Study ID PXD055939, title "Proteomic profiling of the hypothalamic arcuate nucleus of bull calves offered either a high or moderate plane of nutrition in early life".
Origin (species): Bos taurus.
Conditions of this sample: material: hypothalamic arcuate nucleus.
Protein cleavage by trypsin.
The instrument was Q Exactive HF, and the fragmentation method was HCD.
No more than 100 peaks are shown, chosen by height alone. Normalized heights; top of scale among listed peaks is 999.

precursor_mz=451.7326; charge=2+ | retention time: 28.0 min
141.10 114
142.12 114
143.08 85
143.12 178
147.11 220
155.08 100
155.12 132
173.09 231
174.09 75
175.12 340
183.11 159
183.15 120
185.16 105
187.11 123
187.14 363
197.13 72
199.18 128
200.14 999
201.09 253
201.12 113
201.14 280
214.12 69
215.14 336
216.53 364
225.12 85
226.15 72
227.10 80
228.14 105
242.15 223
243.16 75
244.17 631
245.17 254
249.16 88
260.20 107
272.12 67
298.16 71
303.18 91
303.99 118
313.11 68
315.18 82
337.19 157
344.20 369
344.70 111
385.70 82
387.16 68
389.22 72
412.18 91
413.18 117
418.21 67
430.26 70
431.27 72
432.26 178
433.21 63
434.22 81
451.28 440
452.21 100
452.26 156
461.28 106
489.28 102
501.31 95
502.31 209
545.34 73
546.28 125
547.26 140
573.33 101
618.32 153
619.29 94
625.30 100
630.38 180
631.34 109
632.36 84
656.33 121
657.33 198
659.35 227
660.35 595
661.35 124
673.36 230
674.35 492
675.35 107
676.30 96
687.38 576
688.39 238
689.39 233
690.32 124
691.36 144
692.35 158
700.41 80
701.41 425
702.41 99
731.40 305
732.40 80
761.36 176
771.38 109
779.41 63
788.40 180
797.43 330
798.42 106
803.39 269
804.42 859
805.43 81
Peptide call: VGDEIVDR - 0.90
Modifications: none; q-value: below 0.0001; From protein: Phospholipase D2 (PLD2, Q0V8L6); Residues whose order the peaks leave open: G2-D3, E4-I5, V6-D7
What each peak is: y(1)+ 175.12 | b(3)+ 272.12 | y(3)+ 389.22 | y(5)+ 631.34 | y(7)+ 803.39